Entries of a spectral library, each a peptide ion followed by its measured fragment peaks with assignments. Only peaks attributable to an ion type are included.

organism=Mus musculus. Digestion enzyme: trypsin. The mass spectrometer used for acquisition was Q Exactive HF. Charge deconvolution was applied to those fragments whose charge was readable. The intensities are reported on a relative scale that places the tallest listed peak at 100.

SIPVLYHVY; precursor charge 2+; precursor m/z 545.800
173.128	100	a2
182.081	7	y1
201.123	31	b2
281.150	8	y2
414.213	24	int LYH
418.208	33	y3
473.277	6	int PVLY
513.281	7	int VLYH
610.333	90	int PVLYH
694.355	49	y5
709.402	22	int PVLYHV
890.477	76	y7
Confidence: almost certain

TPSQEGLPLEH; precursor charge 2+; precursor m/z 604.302
156.077	74	y1
171.113	30	a2
199.108	24	b2
267.109	22	y2-H2O
285.120	16	y2
295.141	5	int PSQ-H2O
313.151	8	int PSQ
340.186	8	int PLE
414.198	7	b4
442.195	5	int PSQE
495.256	100	y4
665.364	16	y6
695.336	3	b7-H2O
713.348	17	b7
794.407	11	y7
1009.495	26	y9
1106.547	61	y10
1207.591	78	precursor
Confidence: almost certain

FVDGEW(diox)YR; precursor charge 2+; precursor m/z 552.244
175.119	4	y1
219.149	47	a2
247.144	8	b2
302.098	2	int DGE
321.155	1	y2-NH3
338.181	2	y2
405.140	1	int GEW(diox)
539.224	8	y3-NH3
556.251	6	y3
685.293	1	y4
742.314	36	y5
839.331	2	y6-H2O
840.319	3	y6-NH3
857.341	100	y6
956.409	11	y7
Confidence: highly likely

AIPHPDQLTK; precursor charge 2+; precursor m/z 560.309
147.113	6	y1
157.134	20	a2
185.128	2	b2
207.124	12	int PH-CO
235.119	53	int PH
248.161	1	y2
341.145	6	int PDQ
361.244	1	y3
454.229	3	int PDQL
489.303	4	y4
604.328	1	y5
701.383	100	y6
838.442	23	y7
935.494	91	y8
Confidence: almost certain